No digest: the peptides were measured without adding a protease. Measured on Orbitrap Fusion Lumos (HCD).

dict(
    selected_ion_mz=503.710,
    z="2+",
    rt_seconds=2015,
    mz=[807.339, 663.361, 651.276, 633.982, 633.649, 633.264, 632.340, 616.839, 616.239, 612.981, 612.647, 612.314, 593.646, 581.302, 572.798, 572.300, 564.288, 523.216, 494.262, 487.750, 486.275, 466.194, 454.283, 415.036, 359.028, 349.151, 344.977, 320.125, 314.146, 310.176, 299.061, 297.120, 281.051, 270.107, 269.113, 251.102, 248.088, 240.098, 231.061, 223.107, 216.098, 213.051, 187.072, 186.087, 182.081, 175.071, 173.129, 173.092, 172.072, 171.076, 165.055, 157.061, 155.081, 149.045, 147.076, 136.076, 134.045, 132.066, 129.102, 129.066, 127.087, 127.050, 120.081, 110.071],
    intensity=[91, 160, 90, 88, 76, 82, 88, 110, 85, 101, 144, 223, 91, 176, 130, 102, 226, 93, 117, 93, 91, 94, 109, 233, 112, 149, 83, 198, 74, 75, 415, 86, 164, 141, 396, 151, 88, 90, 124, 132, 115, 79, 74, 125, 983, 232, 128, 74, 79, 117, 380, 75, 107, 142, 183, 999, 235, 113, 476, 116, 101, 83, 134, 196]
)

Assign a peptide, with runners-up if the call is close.
SSYGQQSSY
Posterior probability: 0.99
Alternatives: none

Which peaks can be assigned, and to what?
136.076 [immonium Y], 147.076 [a2], 157.061 [b2-H2O], 175.071 [b2], 182.081 [y1], 251.102 [y2-H2O], 269.113 [y2], 314.146 [int. GQQ], 320.125 [b3-H2O], 349.151 [int. YGQ], 466.194 [y4-H2O], 523.216 [b5], 633.264 [b6-H2O], 651.276 [b6]